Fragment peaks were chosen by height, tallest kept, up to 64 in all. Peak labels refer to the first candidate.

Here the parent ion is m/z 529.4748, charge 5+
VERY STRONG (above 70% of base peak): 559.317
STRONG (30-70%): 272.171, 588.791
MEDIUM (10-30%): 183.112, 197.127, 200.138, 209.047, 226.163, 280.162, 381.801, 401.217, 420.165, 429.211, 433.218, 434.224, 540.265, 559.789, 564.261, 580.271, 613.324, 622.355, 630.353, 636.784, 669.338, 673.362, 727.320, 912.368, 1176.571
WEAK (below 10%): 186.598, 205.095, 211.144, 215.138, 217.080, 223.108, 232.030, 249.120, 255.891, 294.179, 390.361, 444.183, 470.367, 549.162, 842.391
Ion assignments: y6 673.362; y8^2 +GH 434.224; y10^2 +PD 540.265; y11 +P 1176.571; y11^2 588.791; b7 622.355
Possible sequences:
1) GPASPVIINLFTQEPPDGHESRPGK (60%)

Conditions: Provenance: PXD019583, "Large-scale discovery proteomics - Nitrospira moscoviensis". organism=Nitrospira moscoviensis. Sample details: run type: fraction series; strain: M-1; genome: NZ_CP011801.1; material: cells; medium: NOB mineral salts medium with nitrite; setting: membrane bioreactor, steady state; extract: soluble protein fraction, high pH reversed-phase fractionated; fraction: high pH fraction 6. For digestion, trypsin was used. These spectra were measured on Q Exactive.